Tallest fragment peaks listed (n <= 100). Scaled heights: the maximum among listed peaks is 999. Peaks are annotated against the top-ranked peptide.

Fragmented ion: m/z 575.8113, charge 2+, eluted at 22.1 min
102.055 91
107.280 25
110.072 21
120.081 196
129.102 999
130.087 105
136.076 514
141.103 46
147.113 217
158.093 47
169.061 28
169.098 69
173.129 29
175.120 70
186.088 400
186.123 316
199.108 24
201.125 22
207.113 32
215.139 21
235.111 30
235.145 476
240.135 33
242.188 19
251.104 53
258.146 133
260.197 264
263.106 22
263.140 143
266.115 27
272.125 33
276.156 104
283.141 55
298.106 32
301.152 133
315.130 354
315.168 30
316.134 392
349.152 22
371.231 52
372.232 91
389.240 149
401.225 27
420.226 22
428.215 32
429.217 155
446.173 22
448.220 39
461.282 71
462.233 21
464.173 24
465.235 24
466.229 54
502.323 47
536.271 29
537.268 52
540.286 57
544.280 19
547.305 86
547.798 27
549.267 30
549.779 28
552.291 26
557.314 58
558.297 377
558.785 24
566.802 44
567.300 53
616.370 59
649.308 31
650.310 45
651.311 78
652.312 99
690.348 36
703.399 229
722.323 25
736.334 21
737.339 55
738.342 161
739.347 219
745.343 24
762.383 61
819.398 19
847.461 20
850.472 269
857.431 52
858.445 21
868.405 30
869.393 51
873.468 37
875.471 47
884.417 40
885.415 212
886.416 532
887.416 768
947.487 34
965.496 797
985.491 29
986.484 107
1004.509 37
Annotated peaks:
147.113 y1
276.156 y2
389.240 y3
502.323 y4
616.370 y5
703.399 y6
850.472 y7
965.496 y8
547.305 y9(2+)
186.123 b2
301.152 b3
448.220 b4
762.383 b7
875.471 b8
1004.509 b9
129.102 y1-18
130.087 y1-17
258.146 y2-18
371.231 y3-18
947.487 y8-18
169.098 b2-17
283.141 b3-18
858.445 b8-17
420.226 a4
566.802 prec-18(2+)
567.300 prec-17(2+)
315.168 internal-SNL
349.152 internal-FSN
462.233 internal-FSNL
102.055 imm(E)
120.081 imm(F)
Possible sequences:
  GKDFSNLLEK (confident, 99%)
Elemental formula: C51H83N13O17
Monoisotopic mass: 1149.6030 Da
Error: +4.4 ppm
Share of listed intensity explained: 39%
Protein: Uroporphyrinogen-III synthase (hemD, Q6M077)
Species: Methanococcus maripaludis
Order not shown by the fragments: none

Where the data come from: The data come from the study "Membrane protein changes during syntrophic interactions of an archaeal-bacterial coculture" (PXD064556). The study's record names Nitratidesulfovibrio vulgaris str. Hildenborough and Methanococcus maripaludis S2. The study examines how membrane proteins change when the methanogenic archaeon Methanococcus maripaludis grows in syntrophic coculture with the bacterium Desulfovibrio vulgaris. Monocultures of each partner and cocultures were grown anaerobically in CCMA medium to stationary phase, in 5 biological replicates each, and analysed by label-free proteomics. Sample details: treatment: monoculture; material: whole cells; medium: CCMA medium, anaerobic, 37 °C; time: stationary phase. Proteins were digested with trypsin. Mass spectrometer Orbitrap Exploris 480, fragmentation HCD.